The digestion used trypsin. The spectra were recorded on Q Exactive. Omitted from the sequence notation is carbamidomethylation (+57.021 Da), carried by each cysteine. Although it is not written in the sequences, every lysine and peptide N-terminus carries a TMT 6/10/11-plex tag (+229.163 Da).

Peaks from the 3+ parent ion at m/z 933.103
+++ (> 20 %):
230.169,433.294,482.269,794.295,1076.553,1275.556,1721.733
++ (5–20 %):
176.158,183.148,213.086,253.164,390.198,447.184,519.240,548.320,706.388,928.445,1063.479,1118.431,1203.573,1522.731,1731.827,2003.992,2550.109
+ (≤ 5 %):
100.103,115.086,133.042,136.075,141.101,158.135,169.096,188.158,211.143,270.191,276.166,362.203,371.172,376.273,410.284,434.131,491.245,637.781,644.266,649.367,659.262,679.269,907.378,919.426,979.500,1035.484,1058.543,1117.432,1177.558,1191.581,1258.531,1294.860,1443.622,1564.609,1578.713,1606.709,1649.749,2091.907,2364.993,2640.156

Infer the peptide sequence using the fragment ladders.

Precursor (3+) at m/z 933.103: neutral mass 2796.287 Da.

y ladder from the C-terminus, baseline water + proton = 19.018:
y1 376.273: +357.255 = K(+229.16)
y2 433.294: +57.021 = G
y3 548.320: +115.026 = D
y4 649.367: +101.047 = T
y5 706.388: +57.021 = G
y7 979.500: +273.112 = maybe C(+57.02) + L/I, or S + W; order not shown
y8 1076.553: +97.053 = P
y9 1191.581: +115.028 = D
y ion 1522.731: +331.150 = a gap, left open
y ion 2003.992: +481.261 = a gap, left open
Last y ion to whole peptide (MH+): 793.30 = a gap, left open

The b ions, taken from the N-terminus, build up from a proton (1.007):
b1 390.198: +389.191 = C(+57.02) with the terminal +229.16
b2 519.240: +129.042 = E
b3 679.269: +160.029 = C(+57.02)
b4 794.295: +115.026 = D
b5 907.378: +113.083 = L/I
b6 1063.479: +156.101 = R
b8 1275.556: +212.077 = maybe D + P; order not shown
b ion 1606.709: +331.153 = a gap, left open
b ion 1721.733: +115.024 = D
b ion 2091.907: +370.174 = a gap, left open
b ion 2364.993: +273.086 = a gap, left open
Delta mass, final b ion to full peptide (MH+ minus water): 414.29 = maybe G + K(+229.16); order not shown

Combined: CECDLR<212.077><331.153>DP<273.112>GTDGK. These steps give only the mass of each gap. Each L may be isoleucine.

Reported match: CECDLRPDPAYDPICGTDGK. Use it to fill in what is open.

PD accounts for the 212.077 gap (calc. 212.080).
PAY accounts for the 331.153 gap (calc. 331.153).
IC(cam) accounts for the 273.112 gap (calc. 273.115).
Whole peptide: calculated 2796.292 Da, measured 2796.287.

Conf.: almost certain, 99%
Assigned peaks: imm C(cam) 133.042 | imm Y 136.075 | PA-CO internal 141.101 | PA internal 169.096 | PI-CO internal 183.148 | PI internal 211.143 | PD internal 213.086 | whole tag 230.169 | LR internal 270.191 | a1 362.203 | PIC internal 371.172 | y1 376.273 | b1 390.198 | y2 433.294 | CGTD internal 434.131 | DPAY internal 447.184 | DLRP internal 482.269 | a2 491.245 | b2 519.240 | y3 548.320 | PICGTD internal 644.266 | y4 649.367 | PDPAYD internal 659.262 | b3 679.269 | y5 706.388 | b4 794.295 | b5 907.378 | y7 979.500 | a6 1035.484 | y8-H2O 1058.543 | b6 1063.479 | y8 1076.553 | y9 1191.581 | b8-NH3 1258.531 | b8 1275.556 | y12 1522.731 | a11 1578.713 | b11 1606.709 | b12 1721.733 | y16 2003.992 | b15 2091.907 | b18 2364.993